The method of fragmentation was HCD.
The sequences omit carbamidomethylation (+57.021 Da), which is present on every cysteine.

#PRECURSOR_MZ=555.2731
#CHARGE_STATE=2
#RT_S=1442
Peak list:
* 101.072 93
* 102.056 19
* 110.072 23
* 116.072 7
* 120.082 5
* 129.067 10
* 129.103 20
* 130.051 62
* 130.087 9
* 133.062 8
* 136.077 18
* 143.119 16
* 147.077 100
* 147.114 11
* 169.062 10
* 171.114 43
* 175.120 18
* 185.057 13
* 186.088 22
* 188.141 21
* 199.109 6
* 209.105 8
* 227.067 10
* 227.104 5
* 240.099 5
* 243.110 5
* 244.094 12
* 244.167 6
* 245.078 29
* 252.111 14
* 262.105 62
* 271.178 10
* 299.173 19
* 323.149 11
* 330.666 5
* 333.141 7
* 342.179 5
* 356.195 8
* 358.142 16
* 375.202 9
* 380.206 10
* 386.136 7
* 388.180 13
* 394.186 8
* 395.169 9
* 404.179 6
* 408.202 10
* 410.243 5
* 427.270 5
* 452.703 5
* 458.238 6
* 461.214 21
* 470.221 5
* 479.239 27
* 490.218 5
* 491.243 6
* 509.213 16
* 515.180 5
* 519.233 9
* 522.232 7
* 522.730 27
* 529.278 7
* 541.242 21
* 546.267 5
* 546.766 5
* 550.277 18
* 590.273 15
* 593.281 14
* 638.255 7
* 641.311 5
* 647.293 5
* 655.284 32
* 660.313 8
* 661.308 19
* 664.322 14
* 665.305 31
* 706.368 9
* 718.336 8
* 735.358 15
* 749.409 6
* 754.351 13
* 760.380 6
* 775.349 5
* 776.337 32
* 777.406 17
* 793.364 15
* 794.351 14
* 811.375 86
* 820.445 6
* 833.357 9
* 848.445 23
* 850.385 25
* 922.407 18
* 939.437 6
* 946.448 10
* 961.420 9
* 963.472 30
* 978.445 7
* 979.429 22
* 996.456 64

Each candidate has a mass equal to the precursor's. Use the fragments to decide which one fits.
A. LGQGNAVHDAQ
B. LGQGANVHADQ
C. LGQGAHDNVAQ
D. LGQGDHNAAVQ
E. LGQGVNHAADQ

Candidate E. The number of matched b and y ions is 12 for A, 14 for B, 11 for C, 11 for D and 18 for E.

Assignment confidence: confident
Fragment ions: Imm-Q = 101.07 | Imm-H = 110.07 | y1-H2O = 129.07 | y1-NH3 = 130.05 | a2 = 143.12 | y1 = 147.08 | b2 = 171.11 | int(GQ) = 186.09 | int(HA) = 209.11 | int(GQG) = 243.11 | y2-H2O = 244.09 | y2-NH3 = 245.08 | int(NH) = 252.11 | y2 = 262.11 | a3 = 271.18 | b3 = 299.17 | int(NHA) = 323.15 | y3 = 333.14 | int(GQGV) = 342.18 | b4 = 356.20 | int(NHAA) = 394.19 | int(HAAD) = 395.17 | y4 = 404.18 | int(GVNH) = 408.20 | y9-H2O 2+ = 461.21 | y9 2+ = 470.22 | y10-NH3 2+ = 490.22 | y5 = 541.24 | precursor-H2O 2+ = 546.27 | precursor-NH3 2+ = 546.77 | y6-NH3 = 638.26 | y6 = 655.28 | b7 = 706.37 | a8 = 749.41 | y7 = 754.35 | b8-NH3 = 760.38 | b8 = 777.41 | y8-H2O = 793.36 | y8-NH3 = 794.35 | y8 = 811.38 | a9 = 820.45 | b9 = 848.45 | y9-NH3 = 922.41 | y9 = 939.44 | b10-NH3 = 946.45 | b10 = 963.47 | y10-H2O = 978.45 | y10-NH3 = 979.43 | y10 = 996.46